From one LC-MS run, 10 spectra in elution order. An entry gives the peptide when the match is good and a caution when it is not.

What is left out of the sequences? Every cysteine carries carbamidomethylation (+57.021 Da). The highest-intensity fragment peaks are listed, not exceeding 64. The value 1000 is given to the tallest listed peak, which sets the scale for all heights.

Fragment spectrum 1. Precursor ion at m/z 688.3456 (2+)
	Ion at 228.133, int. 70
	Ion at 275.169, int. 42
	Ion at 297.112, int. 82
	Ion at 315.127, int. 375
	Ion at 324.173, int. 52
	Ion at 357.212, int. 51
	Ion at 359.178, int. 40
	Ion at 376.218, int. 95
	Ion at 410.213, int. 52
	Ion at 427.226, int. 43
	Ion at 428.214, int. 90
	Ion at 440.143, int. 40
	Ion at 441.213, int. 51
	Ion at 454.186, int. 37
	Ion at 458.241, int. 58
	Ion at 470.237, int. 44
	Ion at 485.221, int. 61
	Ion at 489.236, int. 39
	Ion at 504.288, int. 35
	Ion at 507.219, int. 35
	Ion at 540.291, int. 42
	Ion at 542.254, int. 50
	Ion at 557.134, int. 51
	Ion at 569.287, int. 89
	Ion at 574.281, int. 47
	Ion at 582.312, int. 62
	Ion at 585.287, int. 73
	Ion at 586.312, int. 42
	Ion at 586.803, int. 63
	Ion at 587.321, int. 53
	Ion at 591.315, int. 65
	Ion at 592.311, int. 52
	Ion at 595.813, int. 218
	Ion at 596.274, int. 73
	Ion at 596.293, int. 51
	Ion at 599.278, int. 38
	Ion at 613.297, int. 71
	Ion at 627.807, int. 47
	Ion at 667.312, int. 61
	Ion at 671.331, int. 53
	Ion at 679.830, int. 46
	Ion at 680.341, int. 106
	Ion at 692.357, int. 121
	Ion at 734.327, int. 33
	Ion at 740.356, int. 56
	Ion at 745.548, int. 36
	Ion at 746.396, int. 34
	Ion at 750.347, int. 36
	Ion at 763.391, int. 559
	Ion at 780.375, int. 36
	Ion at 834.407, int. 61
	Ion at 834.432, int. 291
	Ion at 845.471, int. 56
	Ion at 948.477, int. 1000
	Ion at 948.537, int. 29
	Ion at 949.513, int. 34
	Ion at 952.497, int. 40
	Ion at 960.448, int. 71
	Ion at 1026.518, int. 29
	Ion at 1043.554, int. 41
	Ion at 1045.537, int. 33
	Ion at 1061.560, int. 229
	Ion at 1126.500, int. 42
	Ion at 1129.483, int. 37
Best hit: DAQINAATSQTQK
Match confidence: confident, 99%
Monoisotopic mass: 1374.6739 Da
Cleavages seen: 8 of 12
Termini: one end was not made by the enzyme
Peaks accounted for: y9 (948.48), y7 (763.39), b3 (315.13), y8 (834.43), y10 (1061.56), y6 (692.36), y3 (376.22), b4 (428.21), b6-NH3 (596.27), b6 (613.30), int(IN) (228.13), y5 (591.32), y11-NH3²⁺ (586.80), b7-NH3 (667.31), b5 (542.25), y5-NH3 (574.28), parent-NH3²⁺ (679.83), int(AQIN) (427.23), y2 (275.17), y11-H2O²⁺ (586.31), y10-H2O (1043.55)

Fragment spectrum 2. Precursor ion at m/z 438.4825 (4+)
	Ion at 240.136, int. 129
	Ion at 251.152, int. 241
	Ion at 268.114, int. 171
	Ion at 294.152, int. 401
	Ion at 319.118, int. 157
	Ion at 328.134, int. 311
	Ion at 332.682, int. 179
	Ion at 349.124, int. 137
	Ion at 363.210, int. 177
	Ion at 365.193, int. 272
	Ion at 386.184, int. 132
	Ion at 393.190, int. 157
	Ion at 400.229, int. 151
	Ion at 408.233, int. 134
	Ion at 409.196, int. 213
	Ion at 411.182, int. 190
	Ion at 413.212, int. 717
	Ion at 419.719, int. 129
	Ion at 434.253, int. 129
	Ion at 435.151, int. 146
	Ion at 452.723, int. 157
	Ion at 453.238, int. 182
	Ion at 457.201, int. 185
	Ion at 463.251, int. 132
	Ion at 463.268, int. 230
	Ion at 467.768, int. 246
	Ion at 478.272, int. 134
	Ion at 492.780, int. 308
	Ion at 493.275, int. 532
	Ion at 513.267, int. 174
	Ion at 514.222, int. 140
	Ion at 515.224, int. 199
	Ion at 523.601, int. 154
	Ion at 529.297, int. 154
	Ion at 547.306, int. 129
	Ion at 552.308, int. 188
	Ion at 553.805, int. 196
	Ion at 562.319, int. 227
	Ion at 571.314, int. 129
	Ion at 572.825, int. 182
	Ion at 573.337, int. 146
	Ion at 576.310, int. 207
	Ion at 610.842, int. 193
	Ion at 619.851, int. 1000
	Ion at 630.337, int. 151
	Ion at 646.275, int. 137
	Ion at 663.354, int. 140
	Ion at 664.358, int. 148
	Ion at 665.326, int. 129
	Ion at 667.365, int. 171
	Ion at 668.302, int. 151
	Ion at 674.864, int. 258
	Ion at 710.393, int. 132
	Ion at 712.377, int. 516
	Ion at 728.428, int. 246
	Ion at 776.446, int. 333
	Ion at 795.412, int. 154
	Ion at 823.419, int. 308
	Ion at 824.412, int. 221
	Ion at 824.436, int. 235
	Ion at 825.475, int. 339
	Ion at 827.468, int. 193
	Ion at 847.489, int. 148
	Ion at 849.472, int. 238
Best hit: MTGLE(-h2o)PGVHAIHIHEK
Match confidence: unlikely, 30%
Other possibilities: MT(-h2o)GLEPGVHAIHIHEK [unlikely, 10%]
Peaks accounted for for the leading candidate: y3 (413.21), y6 (776.45), y8²⁺ (492.78), y12²⁺ (674.86), y11-NH3²⁺ (610.84), b9²⁺ (452.72), b7 (668.30), y7 (847.49), y5 (663.35)

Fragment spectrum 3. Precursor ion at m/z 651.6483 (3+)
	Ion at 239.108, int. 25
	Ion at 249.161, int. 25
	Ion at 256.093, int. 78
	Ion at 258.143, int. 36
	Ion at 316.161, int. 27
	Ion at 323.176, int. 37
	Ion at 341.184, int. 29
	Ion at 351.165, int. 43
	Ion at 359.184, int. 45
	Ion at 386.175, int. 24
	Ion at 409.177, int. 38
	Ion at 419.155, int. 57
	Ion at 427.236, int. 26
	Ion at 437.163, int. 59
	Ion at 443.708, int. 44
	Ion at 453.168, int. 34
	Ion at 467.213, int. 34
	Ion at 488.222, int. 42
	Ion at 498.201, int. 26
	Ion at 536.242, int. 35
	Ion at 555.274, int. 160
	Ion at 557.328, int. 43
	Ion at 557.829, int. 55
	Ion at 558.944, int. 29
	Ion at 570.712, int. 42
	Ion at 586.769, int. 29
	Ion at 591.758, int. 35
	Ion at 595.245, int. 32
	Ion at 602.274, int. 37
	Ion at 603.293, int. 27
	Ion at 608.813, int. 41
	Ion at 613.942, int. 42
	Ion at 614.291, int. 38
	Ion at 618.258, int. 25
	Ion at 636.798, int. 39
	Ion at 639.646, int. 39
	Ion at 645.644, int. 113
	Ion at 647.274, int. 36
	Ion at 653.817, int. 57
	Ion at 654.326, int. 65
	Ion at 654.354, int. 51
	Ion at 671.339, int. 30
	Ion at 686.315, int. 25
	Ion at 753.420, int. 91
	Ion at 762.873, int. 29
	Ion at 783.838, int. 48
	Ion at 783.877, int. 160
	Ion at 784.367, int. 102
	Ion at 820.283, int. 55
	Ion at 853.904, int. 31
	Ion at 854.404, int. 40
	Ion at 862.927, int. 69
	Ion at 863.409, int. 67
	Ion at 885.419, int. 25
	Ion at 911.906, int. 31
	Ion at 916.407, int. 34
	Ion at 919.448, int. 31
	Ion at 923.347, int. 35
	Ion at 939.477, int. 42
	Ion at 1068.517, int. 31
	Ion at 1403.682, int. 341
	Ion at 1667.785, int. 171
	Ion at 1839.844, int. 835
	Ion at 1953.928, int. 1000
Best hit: LN(deam)GTYPTHEGEVVSYGTK
Match confidence: likely, 75%
Peaks accounted for: y17 (1839.84), y13 (1403.68), y15 (1667.79), y5 (555.27), y14²⁺ (783.88), parent-H2O³⁺ (645.64), y7 (753.42), y12²⁺ (653.82), y6 (654.35), y9 (939.48), y16-NH3²⁺ (854.40), a3 (258.14), b10²⁺ (536.24), b11-H2O²⁺ (591.76), y16-H2O²⁺ (853.90), y17-NH3²⁺ (911.91), y10 (1068.52), y11²⁺ (603.29), b8 (885.42)

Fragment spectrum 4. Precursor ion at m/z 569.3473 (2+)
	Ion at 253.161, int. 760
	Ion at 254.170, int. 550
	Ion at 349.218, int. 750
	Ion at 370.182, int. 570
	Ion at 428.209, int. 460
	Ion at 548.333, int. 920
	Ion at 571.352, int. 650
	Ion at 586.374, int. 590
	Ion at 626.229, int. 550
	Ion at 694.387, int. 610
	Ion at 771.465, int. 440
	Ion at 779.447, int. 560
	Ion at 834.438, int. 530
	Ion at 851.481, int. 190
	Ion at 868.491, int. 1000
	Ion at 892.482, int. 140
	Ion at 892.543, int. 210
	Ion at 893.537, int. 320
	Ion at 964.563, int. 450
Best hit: LRPGQGAVIAR
Match confidence: probable, 90%
Monoisotopic mass: 1136.6778 Da
Cleavages seen: 4 of 10
Organism: Flavobacterium johnsoniae
Termini: one end was not made by the enzyme
Peaks accounted for: y9 (868.49), y6 (586.37), b8 (779.45), b9 (892.54), y9-NH3 (851.48)

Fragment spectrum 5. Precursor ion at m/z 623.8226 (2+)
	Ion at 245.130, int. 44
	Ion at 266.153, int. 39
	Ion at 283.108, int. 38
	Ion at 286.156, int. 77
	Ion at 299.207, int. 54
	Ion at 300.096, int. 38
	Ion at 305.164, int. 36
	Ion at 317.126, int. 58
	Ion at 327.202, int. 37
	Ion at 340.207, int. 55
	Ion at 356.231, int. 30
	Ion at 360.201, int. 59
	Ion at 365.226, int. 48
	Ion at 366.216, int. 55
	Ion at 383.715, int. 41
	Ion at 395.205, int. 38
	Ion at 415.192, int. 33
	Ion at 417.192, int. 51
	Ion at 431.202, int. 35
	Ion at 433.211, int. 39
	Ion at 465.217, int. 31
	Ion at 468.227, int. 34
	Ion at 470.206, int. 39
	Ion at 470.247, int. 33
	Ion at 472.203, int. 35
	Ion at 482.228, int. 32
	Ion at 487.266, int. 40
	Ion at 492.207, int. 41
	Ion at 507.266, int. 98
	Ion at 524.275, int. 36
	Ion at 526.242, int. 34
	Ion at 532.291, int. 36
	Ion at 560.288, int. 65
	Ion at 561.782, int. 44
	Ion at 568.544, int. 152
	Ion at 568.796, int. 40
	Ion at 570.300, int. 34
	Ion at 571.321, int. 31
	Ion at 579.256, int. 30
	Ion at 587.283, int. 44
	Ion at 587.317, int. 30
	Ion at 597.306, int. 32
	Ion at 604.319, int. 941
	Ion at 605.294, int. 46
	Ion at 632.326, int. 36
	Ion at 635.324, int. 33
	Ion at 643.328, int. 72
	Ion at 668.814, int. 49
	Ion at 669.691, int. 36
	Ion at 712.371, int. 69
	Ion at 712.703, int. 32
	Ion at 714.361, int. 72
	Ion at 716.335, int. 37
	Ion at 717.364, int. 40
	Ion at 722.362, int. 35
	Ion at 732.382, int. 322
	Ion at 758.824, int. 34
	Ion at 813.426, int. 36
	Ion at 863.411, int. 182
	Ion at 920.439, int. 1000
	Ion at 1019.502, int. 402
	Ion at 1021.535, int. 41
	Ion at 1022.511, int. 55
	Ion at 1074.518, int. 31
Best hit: GAVVGMQPFGGAR
Match confidence: confident, 99%
Monoisotopic mass: 1245.6288 Da
Cleavages seen: 7 of 12
Termini: one end was not made by the enzyme
Peaks accounted for: y9 (920.44), y6 (604.32), y10 (1019.50), y7 (732.38), y8 (863.41), y5 (507.27), y3-NH3 (286.16), b7 (643.33), y4 (360.20), int(GMQ) (317.13), b5-H2O (366.22), a4 (299.21), y6-NH3 (587.28), int(PF) (245.13), b4 (327.20), b8-H2O (722.36)

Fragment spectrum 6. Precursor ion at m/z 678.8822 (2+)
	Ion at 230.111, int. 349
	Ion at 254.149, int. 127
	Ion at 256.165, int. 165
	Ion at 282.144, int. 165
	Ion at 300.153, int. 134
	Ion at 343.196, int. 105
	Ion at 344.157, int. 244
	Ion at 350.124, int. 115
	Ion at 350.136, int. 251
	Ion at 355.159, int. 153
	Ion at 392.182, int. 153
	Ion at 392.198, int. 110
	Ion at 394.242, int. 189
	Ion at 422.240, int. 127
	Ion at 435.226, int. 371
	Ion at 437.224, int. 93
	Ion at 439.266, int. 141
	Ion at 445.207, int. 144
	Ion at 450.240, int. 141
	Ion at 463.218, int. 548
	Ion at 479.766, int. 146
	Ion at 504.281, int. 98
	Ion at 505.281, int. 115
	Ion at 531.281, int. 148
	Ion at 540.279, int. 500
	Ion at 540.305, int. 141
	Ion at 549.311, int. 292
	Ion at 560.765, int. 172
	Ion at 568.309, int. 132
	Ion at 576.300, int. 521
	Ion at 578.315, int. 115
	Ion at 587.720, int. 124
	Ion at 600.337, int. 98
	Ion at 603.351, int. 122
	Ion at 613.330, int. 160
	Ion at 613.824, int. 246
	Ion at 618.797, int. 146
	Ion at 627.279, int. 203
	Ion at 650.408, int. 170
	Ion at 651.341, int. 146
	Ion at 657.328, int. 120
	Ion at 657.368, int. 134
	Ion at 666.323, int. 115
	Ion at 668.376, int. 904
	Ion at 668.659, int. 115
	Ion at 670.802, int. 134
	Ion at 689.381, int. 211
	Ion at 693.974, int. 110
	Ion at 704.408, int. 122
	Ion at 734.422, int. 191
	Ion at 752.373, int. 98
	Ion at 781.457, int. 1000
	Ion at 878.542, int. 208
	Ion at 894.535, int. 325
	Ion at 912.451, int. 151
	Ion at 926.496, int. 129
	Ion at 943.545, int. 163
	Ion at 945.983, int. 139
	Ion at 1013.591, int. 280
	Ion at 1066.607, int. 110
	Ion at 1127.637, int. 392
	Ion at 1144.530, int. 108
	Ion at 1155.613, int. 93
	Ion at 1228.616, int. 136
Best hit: IADYLIKPVNPN
Match confidence: confident, 99%
Monoisotopic mass: 1355.7449 Da
Cleavages seen: 7 of 11
Termini: one end was not made by the enzyme
Peaks accounted for: y7 (781.46), y6 (668.38), b4 (463.22), b5 (576.30), y5 (540.28), b10 (1127.64), y2 (230.11), y8 (894.54), b9 (1013.59), y11-NH3²⁺ (613.82), y3 (344.16), b6 (689.38), b3-H2O (282.14), y11-H2O²⁺ (613.33), int(DYL) (392.18), y6-NH3 (651.34), b4-H2O (445.21), y8-NH3²⁺ (439.27), b3 (300.15), y10-NH3²⁺ (578.32), y10-NH3 (1155.61)

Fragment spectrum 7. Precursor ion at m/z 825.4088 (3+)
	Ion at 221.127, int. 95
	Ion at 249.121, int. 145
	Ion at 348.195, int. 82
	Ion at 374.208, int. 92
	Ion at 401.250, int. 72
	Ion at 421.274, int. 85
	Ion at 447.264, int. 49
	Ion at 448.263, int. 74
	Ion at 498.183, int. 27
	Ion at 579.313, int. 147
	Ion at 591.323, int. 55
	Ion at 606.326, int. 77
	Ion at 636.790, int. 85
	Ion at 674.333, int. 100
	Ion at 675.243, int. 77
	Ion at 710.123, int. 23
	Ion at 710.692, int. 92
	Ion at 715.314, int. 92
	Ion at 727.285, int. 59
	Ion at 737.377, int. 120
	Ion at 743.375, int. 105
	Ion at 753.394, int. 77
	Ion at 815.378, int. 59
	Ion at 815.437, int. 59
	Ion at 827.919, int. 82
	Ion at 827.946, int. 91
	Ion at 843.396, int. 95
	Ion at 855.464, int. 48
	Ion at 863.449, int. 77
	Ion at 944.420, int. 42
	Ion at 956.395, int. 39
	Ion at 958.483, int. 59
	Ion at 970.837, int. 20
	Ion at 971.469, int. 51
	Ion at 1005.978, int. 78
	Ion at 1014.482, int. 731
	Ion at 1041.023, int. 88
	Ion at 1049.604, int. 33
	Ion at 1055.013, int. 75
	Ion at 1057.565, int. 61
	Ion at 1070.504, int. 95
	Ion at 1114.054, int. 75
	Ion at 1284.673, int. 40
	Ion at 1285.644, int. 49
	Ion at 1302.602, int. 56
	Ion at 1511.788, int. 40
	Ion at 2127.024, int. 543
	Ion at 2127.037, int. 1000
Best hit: TFVVN(deam)GDQTNLEVNSIHLTESR
Match confidence: unlikely, 35%
Peaks accounted for: y19 (2127.04), y18²⁺ (1014.48), b2 (249.12), a2 (221.13), b3 (348.20), y18-NH3²⁺ (1005.98), y19-H2O²⁺ (1055.01), b12-NH3 (1302.60), b4 (447.26), y7 (855.46), y11 (1284.67), y13 (1511.79)

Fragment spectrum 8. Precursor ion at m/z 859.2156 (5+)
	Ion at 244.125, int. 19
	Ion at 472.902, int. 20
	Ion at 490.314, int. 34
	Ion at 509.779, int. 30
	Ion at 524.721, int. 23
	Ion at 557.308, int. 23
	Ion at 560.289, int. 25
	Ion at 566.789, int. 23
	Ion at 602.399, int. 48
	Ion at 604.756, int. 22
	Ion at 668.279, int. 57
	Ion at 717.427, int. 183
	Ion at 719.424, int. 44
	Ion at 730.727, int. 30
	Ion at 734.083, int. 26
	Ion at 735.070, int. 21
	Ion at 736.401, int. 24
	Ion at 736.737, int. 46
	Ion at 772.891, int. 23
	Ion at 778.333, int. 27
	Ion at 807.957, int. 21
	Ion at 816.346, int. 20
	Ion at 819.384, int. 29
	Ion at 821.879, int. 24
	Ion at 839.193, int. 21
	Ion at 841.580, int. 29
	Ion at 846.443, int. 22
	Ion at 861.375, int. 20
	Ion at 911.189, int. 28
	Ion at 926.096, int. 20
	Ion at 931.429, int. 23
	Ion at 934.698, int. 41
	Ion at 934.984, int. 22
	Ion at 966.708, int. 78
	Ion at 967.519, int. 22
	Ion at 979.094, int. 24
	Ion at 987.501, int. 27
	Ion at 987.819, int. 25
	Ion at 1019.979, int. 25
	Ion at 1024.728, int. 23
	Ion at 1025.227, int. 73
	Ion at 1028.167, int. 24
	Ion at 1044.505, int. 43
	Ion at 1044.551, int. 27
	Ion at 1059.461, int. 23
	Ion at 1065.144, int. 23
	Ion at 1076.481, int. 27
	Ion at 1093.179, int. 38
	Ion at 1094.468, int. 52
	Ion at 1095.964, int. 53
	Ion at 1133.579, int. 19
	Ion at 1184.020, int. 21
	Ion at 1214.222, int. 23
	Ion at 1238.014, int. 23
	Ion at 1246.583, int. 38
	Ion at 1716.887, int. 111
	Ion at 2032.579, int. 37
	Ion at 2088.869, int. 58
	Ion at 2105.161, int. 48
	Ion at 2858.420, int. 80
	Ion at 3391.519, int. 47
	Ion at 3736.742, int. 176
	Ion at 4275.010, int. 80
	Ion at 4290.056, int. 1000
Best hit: VVNDKPDFECMVEGHTDDVPYKSN(deam)GVILDNWDLSVKR
Match confidence: possible, 60%
Other possibilities: VVNDKPDFECMVEGHTDDVPYKSNGVILDN(deam)WDLSVKR [unlikely, 25%]
Organism: Flavobacterium johnsoniae
Peaks accounted for for the leading candidate: y6 (717.43), y32 (3736.74), y15 (1716.89), y25 (2858.42), b18 (2088.87), b11²⁺ (668.28), b19²⁺ (1094.47), y5 (602.40), b9 (1044.51), y18-NH3²⁺ (1044.55), y9²⁺ (566.79)

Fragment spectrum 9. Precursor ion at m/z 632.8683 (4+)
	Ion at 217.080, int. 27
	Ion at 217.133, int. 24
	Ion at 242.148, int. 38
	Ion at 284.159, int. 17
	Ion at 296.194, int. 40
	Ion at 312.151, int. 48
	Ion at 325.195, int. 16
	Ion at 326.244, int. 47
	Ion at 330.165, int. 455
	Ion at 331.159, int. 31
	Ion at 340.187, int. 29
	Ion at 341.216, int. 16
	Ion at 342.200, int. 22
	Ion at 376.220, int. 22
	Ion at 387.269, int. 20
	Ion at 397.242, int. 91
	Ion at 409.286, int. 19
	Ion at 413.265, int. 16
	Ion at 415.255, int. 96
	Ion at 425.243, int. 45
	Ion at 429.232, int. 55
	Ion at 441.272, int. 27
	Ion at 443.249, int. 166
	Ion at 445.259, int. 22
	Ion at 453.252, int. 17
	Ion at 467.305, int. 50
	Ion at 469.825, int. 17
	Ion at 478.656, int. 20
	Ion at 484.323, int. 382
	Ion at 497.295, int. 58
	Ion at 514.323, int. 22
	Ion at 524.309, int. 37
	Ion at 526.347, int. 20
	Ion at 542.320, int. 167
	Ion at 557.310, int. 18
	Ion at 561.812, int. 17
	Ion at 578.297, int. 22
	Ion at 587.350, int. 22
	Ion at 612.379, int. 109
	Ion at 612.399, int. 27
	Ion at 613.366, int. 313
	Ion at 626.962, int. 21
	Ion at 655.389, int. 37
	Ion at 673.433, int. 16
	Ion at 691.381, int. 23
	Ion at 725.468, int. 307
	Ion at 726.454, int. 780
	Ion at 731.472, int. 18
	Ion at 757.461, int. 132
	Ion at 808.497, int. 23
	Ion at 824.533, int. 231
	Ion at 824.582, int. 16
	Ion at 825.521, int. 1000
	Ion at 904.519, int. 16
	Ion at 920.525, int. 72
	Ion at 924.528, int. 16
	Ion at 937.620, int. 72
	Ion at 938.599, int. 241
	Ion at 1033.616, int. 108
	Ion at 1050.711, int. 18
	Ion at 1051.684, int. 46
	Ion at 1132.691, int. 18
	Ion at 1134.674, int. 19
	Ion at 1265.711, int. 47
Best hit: no peptide assigned

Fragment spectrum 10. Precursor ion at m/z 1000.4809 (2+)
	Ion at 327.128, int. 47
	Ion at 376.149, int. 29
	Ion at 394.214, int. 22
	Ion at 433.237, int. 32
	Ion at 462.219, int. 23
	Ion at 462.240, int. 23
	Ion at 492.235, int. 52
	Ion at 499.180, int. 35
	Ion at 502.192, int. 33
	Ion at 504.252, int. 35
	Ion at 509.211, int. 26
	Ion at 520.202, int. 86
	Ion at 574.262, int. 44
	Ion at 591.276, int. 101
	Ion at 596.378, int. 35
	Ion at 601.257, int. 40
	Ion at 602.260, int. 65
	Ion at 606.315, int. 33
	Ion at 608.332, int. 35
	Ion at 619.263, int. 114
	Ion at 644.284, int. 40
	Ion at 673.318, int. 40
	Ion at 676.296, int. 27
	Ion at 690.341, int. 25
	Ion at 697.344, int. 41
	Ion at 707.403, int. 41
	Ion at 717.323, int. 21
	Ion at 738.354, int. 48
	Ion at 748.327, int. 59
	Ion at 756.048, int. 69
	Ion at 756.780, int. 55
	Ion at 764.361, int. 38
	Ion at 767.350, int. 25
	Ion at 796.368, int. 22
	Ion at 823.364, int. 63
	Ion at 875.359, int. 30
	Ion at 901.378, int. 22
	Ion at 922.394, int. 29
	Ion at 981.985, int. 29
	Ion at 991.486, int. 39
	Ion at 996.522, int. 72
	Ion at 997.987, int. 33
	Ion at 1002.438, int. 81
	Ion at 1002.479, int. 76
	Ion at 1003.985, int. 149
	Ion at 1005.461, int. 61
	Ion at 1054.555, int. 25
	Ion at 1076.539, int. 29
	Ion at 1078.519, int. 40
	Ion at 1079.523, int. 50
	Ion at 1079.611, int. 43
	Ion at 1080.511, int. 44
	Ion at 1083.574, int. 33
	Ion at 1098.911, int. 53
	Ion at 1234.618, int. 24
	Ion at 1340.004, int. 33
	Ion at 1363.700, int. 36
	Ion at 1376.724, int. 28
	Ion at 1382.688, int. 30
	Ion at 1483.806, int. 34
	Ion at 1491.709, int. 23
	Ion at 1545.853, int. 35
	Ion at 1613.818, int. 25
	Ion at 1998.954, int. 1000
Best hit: EN(deam)GAFVFGVCNVVGSSISR
Match confidence: likely, 80%
Peaks accounted for: b6 (619.26), a6 (591.28), b5 (520.20), b8 (823.36), b7-H2O (748.33), y10 iso1 (1079.52), y10 (1078.52), b6-H2O (601.26), parent-H2O²⁺ (991.49), y13-H2O (1363.70), b5-H2O (502.19), y6 (606.32), y12 (1234.62)

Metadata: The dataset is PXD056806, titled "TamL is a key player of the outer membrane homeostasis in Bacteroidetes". The biological source of the sample is Flavobacterium johnsoniae. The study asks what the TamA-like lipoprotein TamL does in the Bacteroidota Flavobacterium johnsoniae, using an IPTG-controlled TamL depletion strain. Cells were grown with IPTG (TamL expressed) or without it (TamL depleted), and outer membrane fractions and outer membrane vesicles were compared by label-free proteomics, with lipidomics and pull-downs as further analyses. Experimental condition: medium: CYE medium. The protease here was trypsin. The mass spectrometer was timsTOF Pro.